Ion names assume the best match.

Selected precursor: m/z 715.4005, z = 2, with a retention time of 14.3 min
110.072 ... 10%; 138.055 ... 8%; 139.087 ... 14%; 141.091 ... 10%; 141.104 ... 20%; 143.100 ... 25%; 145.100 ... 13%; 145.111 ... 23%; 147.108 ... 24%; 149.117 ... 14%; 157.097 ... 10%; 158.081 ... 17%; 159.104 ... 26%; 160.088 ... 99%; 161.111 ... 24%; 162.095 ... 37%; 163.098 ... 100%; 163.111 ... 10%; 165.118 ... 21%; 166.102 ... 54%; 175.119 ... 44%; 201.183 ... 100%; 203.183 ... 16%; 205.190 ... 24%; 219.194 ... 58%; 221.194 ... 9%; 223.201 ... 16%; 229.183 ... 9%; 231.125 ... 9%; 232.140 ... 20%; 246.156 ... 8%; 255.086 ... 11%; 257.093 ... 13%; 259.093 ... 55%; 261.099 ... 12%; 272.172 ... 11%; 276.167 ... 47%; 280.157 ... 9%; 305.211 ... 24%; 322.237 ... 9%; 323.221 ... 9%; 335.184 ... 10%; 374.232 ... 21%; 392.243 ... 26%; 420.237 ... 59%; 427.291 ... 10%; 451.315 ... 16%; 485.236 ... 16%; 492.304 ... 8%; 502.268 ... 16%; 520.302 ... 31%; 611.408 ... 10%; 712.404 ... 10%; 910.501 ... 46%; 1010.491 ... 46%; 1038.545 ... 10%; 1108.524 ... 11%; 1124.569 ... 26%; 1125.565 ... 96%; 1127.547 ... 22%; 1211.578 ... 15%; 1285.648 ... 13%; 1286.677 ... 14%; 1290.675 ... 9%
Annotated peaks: 175.119 -> y1 +R | 276.167 -> y2 +T | 502.268 -> y4 +PE | 712.404 -> y6 +PL | 910.501 -> y8 +PT | 1038.545 -> y9 +Q | 392.243 -> b1 +[iTRAQ8plex]-S | 520.302 -> b2 +Q | 485.236 -> y4-NH3 | 492.304 -> a2 | 305.211 -> tag ion
Candidates:
1. [iTRAQ8plex]-SQPTPLPETR (prob. 0.99)
Precursor mass error: -1.0 ppm; Bonds covered: 6 of 9; Measured neutral mass: 1428.786 Da; Residues whose order the peaks leave open: P3-T4, P5-L6, P7-E8

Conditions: organism=Acanthochromis polyacanthus. Conditions of this sample: material: whole brain; time: juvenile, 5 weeks old; extract: protein, tryptic peptides, SCX fractionated; mixed channels: control and elevated CO2 (short-term, long-term, inter-generational) for sensitive and tolerant parental phenotypes. Proteins were digested with trypsin. MS used: Q Exactive HF.